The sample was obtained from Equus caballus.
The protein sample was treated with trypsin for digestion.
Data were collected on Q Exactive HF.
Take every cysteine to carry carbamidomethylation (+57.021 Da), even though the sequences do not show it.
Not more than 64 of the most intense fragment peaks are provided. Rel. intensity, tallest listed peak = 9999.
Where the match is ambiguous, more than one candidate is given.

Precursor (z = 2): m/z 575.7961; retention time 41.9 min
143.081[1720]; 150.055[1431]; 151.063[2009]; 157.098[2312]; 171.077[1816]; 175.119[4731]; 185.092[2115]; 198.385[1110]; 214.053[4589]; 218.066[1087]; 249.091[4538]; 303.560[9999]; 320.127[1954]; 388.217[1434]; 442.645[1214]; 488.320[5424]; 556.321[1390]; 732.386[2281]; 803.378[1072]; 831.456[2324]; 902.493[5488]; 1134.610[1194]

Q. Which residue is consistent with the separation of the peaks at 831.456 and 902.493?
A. Taking the difference yields 71.037, in agreement with alanine (A), residue mass 71.037.

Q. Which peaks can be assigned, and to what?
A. 902.49 = y8 | 488.32 = y4 | 175.12 = y1 | 249.09 = b2 | 831.46 = y7 | 732.39 = y6 | 185.09 = b2-CH4SO | 320.13 = b3

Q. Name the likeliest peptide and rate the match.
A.
1) TM(ox)AVEDIISR (confidence 99%)